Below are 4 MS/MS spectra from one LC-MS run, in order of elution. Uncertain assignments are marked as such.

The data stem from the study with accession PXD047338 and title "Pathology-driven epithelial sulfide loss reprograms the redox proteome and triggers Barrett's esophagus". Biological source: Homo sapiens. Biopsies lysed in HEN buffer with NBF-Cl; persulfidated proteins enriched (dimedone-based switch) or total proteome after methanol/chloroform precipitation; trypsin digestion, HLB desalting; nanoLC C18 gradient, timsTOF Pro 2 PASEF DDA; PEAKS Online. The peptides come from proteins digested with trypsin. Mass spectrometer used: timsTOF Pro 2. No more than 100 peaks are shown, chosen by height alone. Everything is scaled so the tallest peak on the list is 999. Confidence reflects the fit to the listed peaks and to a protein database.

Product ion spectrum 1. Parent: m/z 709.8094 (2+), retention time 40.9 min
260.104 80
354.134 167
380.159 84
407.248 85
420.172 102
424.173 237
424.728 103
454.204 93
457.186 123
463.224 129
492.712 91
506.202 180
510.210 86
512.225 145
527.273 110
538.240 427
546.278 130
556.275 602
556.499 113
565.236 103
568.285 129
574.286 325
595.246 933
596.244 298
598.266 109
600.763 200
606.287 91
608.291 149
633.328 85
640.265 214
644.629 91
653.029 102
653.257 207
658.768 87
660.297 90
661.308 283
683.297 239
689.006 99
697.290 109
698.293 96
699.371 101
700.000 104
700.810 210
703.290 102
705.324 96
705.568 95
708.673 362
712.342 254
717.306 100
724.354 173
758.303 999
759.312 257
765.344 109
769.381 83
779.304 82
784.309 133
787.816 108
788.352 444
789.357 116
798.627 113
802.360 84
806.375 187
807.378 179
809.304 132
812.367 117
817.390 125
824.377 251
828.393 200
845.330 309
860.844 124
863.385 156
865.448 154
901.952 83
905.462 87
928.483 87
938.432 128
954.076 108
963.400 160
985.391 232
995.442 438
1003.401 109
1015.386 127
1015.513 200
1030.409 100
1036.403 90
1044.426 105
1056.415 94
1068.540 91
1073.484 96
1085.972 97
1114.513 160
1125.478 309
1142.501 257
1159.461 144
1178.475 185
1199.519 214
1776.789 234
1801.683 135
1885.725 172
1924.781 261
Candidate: LQSSSASYGGGFGGGS
Confidence: 99%
Peak annotations: y9 at 758.303, y8 at 595.246, b6-H2O at 556.275, b11 at 995.442, b6 at 574.286, y10 at 845.330, b12-NH3 at 1125.478, y8 iso1 at 596.244, b7 at 661.308, y9 iso1 at 759.312, b12 at 1142.501, b8 at 824.377, y5 at 424.173, y12-H2O at 985.391, b13 at 1199.519, precursor-H2O^2 at 700.810, b8-H2O at 806.375, b8-H2O iso1 at 807.378, a12 at 1114.513, b9-H2O at 863.385, y14-H2O at 1159.461, b10 at 938.432, y12 at 1003.401

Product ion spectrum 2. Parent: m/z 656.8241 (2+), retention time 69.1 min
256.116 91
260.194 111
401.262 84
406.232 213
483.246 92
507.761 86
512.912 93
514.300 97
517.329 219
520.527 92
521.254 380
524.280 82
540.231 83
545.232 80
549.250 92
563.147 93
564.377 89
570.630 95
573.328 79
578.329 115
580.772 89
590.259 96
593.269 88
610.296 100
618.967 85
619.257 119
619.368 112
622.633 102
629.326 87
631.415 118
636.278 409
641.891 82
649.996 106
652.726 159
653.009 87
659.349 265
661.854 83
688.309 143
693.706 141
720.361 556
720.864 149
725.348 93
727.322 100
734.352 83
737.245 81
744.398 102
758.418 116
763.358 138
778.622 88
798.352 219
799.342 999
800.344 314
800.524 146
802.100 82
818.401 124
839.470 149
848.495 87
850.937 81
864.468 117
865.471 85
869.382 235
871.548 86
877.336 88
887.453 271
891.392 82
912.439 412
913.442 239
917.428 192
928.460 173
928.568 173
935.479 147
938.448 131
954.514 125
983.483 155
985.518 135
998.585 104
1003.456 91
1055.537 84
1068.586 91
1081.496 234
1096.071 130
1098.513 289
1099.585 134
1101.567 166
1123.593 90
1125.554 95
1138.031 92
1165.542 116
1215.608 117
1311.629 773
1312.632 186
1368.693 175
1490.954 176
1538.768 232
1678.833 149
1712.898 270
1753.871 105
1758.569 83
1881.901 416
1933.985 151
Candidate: ITWLYDN[+0.9840]TTGK
Confidence: 98%
Peak annotations: y7 at 799.342, y8 at 912.439, y6 at 636.278, y5 at 521.254, y7 iso1 at 800.344, y9 at 1098.513, b5-H2O at 659.349, y8 iso1 at 913.442, y9-NH3 at 1081.496, y4 at 406.232, precursor at 1312.632, y6-NH3 at 619.257, b4 at 514.300

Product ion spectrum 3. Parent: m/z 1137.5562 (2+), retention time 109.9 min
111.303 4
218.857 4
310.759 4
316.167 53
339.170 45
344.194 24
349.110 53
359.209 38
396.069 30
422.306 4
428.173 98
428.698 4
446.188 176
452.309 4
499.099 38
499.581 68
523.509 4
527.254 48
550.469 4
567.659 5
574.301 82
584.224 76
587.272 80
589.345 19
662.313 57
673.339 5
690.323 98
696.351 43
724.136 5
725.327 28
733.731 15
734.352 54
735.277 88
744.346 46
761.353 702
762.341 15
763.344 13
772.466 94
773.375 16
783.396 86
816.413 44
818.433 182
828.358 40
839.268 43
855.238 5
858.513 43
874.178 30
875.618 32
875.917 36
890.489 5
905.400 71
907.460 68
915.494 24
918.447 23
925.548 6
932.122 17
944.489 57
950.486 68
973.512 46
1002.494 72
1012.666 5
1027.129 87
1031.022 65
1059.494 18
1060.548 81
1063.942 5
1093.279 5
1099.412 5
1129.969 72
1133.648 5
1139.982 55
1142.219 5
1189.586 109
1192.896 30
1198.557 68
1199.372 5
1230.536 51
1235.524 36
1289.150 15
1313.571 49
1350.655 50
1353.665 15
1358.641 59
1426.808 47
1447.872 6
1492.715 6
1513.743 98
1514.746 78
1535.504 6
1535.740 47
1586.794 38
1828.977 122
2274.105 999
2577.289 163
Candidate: unidentified

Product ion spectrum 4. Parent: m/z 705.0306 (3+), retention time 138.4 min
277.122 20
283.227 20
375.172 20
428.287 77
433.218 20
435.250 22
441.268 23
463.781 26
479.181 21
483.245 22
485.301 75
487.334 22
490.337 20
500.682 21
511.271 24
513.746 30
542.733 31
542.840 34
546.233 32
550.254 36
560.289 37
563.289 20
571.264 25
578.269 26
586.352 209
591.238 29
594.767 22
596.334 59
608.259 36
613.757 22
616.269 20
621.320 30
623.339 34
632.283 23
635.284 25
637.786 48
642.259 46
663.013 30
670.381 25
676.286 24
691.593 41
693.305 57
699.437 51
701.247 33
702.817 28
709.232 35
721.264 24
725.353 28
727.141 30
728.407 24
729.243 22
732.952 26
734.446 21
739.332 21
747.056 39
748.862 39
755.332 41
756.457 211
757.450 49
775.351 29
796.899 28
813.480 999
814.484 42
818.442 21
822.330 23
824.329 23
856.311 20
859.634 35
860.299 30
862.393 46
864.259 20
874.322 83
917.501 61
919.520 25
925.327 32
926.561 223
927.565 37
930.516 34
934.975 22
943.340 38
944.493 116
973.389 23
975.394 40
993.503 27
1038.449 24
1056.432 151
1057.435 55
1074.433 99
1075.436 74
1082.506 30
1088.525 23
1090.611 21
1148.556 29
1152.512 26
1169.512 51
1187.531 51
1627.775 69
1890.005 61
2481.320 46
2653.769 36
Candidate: ISFDEYW[+31.9898]TLIGGITGPIAK
Confidence: 90%
Peak annotations: y9 at 813.480, y10 at 926.561, y8 at 756.457, y6 at 586.352, b8-H2O at 1056.432, b8 at 1074.433, y4 at 428.287, y5 at 485.301, b8 iso1 at 1075.436, b8-H2O iso1 at 1057.435, y7 at 699.437, b9-H2O at 1169.512, b9 at 1187.531, y9 iso1 at 814.484, y10 iso1 at 927.565, y10^2 at 463.781, b7 at 973.389